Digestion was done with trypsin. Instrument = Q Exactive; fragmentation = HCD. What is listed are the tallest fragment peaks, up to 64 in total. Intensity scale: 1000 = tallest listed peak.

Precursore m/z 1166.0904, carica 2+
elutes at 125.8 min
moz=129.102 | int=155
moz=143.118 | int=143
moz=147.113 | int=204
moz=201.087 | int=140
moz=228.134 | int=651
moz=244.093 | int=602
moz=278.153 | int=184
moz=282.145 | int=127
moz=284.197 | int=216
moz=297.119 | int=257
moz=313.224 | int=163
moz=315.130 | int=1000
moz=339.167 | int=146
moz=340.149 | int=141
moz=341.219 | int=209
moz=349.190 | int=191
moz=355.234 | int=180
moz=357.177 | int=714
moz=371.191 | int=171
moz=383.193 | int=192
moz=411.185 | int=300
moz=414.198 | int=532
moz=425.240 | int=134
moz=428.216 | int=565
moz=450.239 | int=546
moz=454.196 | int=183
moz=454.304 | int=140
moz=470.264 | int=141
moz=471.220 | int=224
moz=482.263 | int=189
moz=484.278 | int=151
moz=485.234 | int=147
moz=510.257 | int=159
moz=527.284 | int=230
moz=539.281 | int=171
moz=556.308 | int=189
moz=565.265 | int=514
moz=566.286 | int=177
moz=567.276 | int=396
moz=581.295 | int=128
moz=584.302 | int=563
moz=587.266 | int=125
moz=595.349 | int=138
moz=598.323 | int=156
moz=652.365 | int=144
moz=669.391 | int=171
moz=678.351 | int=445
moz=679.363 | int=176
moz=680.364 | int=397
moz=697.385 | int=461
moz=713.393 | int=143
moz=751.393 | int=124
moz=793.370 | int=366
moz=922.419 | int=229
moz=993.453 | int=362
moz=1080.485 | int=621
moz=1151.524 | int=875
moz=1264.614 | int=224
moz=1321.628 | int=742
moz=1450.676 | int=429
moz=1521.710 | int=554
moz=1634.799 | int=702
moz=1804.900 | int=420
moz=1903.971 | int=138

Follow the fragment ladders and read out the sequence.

The precursor m/z of 1166.0904 at charge 2+ translates to a neutral mass of 2330.166 Da.

y ladder, starting at 19.018 for water plus a proton, read from the C-terminus:
y1 147.113: +128.095 = K
y2 278.153: +131.040 = M
y3 349.190: +71.037 = A
y4 450.239: +101.049 = T
y5 565.265: +115.026 = D
y6 678.351: +113.086 = L/I
y7 793.370: +115.019 = D
y8 922.419: +129.049 = E
y9 993.453: +71.034 = A
y10 1080.485: +87.032 = S
y11 1151.524: +71.039 = A
y12 1264.614: +113.090 = L/I
y13 1321.628: +57.014 = G
y14 1450.676: +129.048 = E
y15 1521.710: +71.034 = A
y16 1634.799: +113.089 = L/I
y18 1804.900: +170.101 = a gap consistent with A + V, or G + L/I
y19 1903.971: +99.071 = V
Subtracting the last y ion from MH+: 427.20 = a gap, left open

Starting from a proton (1.007), the b series reads from the N-terminus:
b2 228.134: +227.127 = a gap consistent with A + R, or L/I + N, or Q + V
b3 357.177: +129.043 = E
b4 428.216: +71.039 = A
b5 527.284: +99.068 = V
b6 584.302: +57.018 = G
b7 697.385: +113.083 = L/I

Result: <227.127>EAVGLLAEGLASAEDLDTAMK, incomplete where a mass is shown. Read L as L or I.

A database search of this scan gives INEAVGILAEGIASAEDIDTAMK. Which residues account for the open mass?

- IN: calculated 227.127, observed 227.127
Total: 2330.168 Da calculated, 2330.166 Da from the precursor.

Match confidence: near certain, 98%
Explained peaks:
147.113	y1
278.153	y2
349.190	y3
450.239	y4
565.265	y5
678.351	y6
793.370	y7
922.419	y8
993.453	y9
1080.485	y10
1151.524	y11
1264.614	y12
1321.628	y13
1450.676	y14
1521.710	y15
1634.799	y16
1804.900	y18
1903.971	y19
228.134	b2
357.177	b3
428.216	b4
527.284	b5
584.302	b6
697.385	b7
129.102	y1-H2O
339.167	b3-H2O
340.149	b3-NH3
411.185	b4-NH3
510.257	b5-NH3
567.276	b6-NH3
680.364	b7-NH3
556.308	a6
669.391	a7
201.087	int(EA)
244.093	int(NE)
284.197	int(GIL)
297.119	int(NEA-H2O)
315.130	int(NEA)
341.219	int(AVGI)
355.234	int(GILA)
371.191	int(LAEG)
414.198	int(NEAV)